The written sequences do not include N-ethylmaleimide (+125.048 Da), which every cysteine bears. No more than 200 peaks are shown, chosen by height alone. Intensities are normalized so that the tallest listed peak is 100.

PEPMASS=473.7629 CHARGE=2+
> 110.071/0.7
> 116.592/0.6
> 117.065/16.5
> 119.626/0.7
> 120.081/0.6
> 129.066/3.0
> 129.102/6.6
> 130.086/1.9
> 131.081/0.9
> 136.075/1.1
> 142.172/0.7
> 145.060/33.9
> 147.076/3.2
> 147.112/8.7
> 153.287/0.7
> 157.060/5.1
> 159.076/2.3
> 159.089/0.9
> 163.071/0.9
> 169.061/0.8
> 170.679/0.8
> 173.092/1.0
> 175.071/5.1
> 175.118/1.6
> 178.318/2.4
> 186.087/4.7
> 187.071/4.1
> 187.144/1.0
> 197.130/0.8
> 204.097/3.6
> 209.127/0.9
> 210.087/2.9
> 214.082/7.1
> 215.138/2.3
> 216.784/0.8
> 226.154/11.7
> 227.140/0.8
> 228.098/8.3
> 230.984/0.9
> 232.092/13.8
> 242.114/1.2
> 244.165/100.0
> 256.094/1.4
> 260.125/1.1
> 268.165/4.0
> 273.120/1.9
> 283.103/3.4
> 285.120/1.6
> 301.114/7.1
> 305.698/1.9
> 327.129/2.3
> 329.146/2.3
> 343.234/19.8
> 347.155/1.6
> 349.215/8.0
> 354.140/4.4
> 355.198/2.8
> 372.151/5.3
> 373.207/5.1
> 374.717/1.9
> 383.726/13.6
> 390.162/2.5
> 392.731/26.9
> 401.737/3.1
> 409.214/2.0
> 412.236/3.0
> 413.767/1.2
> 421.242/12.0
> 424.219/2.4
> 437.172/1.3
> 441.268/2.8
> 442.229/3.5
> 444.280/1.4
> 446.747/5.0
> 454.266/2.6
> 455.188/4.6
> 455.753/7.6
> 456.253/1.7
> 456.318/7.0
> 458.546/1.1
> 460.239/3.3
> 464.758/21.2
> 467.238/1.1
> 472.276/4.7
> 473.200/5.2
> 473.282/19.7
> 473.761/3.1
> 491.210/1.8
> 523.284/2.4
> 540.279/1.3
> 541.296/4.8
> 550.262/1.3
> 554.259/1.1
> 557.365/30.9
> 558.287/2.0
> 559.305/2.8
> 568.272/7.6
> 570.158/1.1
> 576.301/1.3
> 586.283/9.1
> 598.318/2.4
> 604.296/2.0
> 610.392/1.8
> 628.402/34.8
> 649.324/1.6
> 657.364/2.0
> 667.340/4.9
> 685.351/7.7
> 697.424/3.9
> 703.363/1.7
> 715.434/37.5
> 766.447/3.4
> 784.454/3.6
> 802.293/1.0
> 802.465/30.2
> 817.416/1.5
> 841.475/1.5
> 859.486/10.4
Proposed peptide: SGSSATIVPK
Reliability: 0.99
Modifications: none
Elemental formula: C40H71N11O15
Intensity explained: 73%
Bond coverage: 9 of 9
Fragment annotation:
mz,ion
117.065,a2
129.102,y1-H2O
130.086,y1-NH3
131.081,internal-SA-CO
145.060,b2
147.076,internal-SS-CO
147.112,y1
157.060,internal-SS-H2O
159.076,internal-SA
173.092,internal-AT
175.071,internal-SS
187.144,internal-TI-CO
197.130,internal-VP
204.097,a3
214.082,b3-H2O
215.138,internal-TI
226.154,y2-H2O
227.140,y2-NH3
232.092,b3
242.114,internal-SAT-H2O
244.165,y2
260.125,internal-SAT
301.114,b4-H2O
305.698,y6-H2O(2+)
343.234,y3
347.155,internal-SSAT
349.215,y7-H2O(2+)
372.151,b5-H2O
373.207,internal-SATI
390.162,b5
392.731,y8-H2O(2+)
401.737,y8(2+)
421.242,y9-H2O(2+)
456.318,y4
464.758,parent-H2O(2+)
473.761,parent(2+)
491.210,b6
557.365,y5
576.301,a7
586.283,b7-H2O
604.296,b7
610.392,y6-H2O
628.402,y6
685.351,b8-H2O
697.424,y7-H2O
703.363,b8
715.434,y7
784.454,y8-H2O
802.465,y8
841.475,y9-H2O
859.486,y9

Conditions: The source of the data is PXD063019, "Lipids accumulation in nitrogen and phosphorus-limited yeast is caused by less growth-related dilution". Species listed for the study: Yarrowia lipolytica and Rhodotorula toruloides. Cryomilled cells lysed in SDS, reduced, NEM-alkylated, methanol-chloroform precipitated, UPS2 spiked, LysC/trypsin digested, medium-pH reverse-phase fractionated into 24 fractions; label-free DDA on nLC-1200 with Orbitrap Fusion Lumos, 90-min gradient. Experimental condition: strain: IFO0880; material: cells; method: label-free data-dependent acquisition, Orbitrap Fusion Lumos. Cleavage enzyme: trypsin. Note that fragmentation was by HCD.